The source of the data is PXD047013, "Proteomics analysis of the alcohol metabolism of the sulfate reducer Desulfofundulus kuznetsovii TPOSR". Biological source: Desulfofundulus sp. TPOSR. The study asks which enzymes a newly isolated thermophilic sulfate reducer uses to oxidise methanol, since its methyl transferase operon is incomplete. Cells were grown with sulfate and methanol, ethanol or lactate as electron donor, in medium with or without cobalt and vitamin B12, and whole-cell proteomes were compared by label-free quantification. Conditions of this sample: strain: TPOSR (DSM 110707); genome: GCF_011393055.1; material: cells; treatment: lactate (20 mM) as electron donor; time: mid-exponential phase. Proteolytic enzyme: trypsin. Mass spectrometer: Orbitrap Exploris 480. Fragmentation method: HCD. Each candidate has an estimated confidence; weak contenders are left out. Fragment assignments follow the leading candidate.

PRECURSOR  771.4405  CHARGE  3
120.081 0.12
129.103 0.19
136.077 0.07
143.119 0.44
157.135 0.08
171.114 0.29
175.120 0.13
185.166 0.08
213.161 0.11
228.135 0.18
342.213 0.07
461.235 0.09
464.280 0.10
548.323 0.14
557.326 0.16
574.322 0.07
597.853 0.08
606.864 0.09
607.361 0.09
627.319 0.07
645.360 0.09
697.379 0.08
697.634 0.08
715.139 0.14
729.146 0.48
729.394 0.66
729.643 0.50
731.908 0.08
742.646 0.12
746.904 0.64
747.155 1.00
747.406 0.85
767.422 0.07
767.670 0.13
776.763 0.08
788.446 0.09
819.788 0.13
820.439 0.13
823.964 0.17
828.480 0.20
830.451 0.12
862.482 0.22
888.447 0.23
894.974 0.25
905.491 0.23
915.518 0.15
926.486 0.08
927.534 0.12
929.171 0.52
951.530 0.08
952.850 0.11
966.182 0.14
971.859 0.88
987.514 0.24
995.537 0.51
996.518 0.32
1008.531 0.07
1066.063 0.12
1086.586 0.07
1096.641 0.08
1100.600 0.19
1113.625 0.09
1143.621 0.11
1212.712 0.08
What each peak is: 461.235: y4, 574.322: y5 +I, 645.360: y6 +A, 888.447: y8 +NE, 987.514: y9 +V, 1100.600: y10 +I, 927.534: b8, 464.280: b8^2, 557.326: b10^2 +VS, 1212.712: b11 +V, 606.864: b11^2, 129.103: y1-18, 548.323: b10-18^2, 597.853: b11-18^2, 120.081: imm F, 607.361: b11^2 iso1
Assignment: RLKPFVADVSVIVNEAIEQGK
Confidence: 90%
Formula: C104H174N28O31
Mass error: +4.2 ppm
Share of listed intensity explained: 16%
From protein: Adenylosuccinate synthetase (purA, A0A1M6D4E7)
Measured neutral mass: 2311.300 Da
Residues the ladder does not order: R1-D8, V9-S10, N14-E15, E18-K21